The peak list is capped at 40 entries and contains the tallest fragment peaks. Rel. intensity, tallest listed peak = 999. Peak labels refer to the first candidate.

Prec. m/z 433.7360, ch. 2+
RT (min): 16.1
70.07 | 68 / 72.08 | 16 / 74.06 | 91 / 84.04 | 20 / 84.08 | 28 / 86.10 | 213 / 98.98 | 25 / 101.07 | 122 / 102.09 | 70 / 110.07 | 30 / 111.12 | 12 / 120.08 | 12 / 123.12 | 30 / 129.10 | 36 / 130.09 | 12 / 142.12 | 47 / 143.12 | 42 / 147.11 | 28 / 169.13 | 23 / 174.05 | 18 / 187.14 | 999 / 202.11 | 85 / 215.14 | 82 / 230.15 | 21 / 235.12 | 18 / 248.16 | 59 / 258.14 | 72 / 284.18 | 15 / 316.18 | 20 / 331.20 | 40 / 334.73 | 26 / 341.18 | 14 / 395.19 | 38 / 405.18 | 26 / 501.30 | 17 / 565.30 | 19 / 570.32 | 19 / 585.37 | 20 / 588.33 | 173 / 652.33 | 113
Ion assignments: 74.06 a1 | 84.08 imm K-17 | 86.10 imm L/I | 129.10 y1-18 | 130.09 y1-17 | 147.11 y1 | 187.14 a2 | 215.14 b2 | 230.15 y2-18 | 248.16 y2 | 258.14 int. ISG | 331.20 y3-64 | 341.18 b4-18 | 395.19 y3 | 405.18 int. SGLM[+15.9949] | 501.30 y5-64 | 565.30 y5 | 588.33 y6-64 | 652.33 y6
Candidate sequences:
1. TISGLM[+15.9949]TK - high
Modifications: oxidation on M6
Error: -0.5 ppm
Matched intensity: 74%
Bonds covered: 5 of 7
Observed mass: 865.457 Da

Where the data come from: For digestion, trypsin was used. Precursors were fragmented using HCD.